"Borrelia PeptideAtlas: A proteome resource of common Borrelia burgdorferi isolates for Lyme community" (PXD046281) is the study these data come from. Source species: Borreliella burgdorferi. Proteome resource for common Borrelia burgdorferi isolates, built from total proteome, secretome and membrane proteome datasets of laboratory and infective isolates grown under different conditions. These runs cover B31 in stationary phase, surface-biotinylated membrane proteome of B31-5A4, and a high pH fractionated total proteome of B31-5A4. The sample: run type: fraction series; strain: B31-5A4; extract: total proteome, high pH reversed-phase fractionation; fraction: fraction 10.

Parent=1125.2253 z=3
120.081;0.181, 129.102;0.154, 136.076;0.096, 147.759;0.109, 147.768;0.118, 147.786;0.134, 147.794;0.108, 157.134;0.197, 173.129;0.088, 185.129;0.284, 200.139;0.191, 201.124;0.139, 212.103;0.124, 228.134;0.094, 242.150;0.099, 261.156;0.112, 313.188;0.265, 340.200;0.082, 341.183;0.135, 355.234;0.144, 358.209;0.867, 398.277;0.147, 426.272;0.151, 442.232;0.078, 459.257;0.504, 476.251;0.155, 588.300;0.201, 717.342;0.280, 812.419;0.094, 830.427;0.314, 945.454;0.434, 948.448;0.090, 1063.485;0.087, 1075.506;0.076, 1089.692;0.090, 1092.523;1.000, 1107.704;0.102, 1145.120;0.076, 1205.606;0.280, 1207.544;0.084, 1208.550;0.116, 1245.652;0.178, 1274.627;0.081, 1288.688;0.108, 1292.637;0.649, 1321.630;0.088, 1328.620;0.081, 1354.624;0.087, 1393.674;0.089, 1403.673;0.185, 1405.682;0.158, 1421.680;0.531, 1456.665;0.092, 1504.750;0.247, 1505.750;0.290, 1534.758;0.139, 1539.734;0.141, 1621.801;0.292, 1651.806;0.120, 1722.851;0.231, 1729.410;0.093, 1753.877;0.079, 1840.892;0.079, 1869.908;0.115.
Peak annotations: 261.156 [y2], 358.209 [y3], 459.257 [y4], 588.300 [y5], 717.342 [y6], 830.427 [y7], 945.454 [y8], 1092.523 [y9], 1205.606 [y10], 1292.637 [y11], 1421.680 [y12], 1534.758 [y13], 1621.801 [y14], 1722.851 [y15], 1869.908 [y16], 185.129 [b2], 355.234 [b4], 426.272 [b5], 1245.652 [b12], 1405.682 [b13], 1504.750 [b14], 1651.806 [b15], 1393.674 [b25^2+], 129.102 [y1-H2O], 340.200 [y3-H2O], 341.183 [y3-NH3], 442.232 [y4-NH3], 812.419 [y7-H2O], 1274.627 [y11-H2O], 1403.673 [y12-H2O], 157.134 [a2], 398.277 [a5], 173.129 [internal-SL-CO], 201.124 [internal-SL], 212.103 [internal-PN], 242.150 [internal-IGA], 120.081 [immonium F], 136.076 [immonium Y], 1505.750 [b14 13C]
Best candidate: ALIGAYGQDDKIC(cam)VFTSLESIFDLEETPNK
ID confidence: very strong
Chemical formula: C150H233N35O51S | Calculated mass: 3372.6435 Da | Precursor mass error: +3.1 ppm